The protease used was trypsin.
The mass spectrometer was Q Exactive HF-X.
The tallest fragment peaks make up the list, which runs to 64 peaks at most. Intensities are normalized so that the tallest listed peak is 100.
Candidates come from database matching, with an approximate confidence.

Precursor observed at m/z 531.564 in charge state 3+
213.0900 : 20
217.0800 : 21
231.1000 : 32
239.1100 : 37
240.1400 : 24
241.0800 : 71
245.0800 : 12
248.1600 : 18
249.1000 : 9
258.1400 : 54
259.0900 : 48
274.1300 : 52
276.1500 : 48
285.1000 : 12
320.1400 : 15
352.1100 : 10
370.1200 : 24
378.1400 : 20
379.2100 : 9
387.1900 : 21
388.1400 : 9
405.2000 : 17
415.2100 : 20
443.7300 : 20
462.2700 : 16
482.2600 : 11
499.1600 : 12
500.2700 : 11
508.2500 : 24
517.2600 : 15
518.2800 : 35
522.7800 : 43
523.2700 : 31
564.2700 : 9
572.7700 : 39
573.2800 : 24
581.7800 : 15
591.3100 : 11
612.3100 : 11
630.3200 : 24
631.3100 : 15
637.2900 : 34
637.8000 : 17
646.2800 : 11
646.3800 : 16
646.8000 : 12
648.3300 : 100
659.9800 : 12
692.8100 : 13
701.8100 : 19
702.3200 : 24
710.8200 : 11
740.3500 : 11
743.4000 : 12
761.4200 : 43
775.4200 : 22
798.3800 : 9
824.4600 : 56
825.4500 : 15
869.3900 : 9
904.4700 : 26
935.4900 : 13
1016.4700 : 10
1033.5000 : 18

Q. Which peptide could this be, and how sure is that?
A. GDEEEEEEKLEEK (0.99)

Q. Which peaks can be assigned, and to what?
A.
258.1400 → y2-H2O
276.1500 → y2
379.2100 → y6-H2O 2+
387.1900 → y3-H2O
405.2000 → y3
443.7300 → y7-H2O 2+
500.2700 → y4-H2O
508.2500 → y8-H2O 2+
517.2600 → y8 2+
518.2800 → y4
572.7700 → y9-H2O 2+
581.7800 → y9 2+
637.2900 → y10-H2O 2+
646.3800 → y5
701.8100 → y11-H2O 2+
702.3200 → y11-NH3 2+
710.8200 → y11 2+
775.4200 → y6
904.4700 → y7
1016.4700 → y8-NH3
1033.5000 → y8

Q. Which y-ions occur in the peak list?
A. y2, y3, y4, y5, y6, y7, y8, y9 and y11.

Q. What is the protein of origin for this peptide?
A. Calnexin (Canx, P35565), residues 538 to 550.

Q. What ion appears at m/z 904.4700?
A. At m/z 904.4700 the ion is y7, which denotes the last 7 residues (EEKLEEK), charge 1+.

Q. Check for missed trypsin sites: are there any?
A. n = 1; after K9.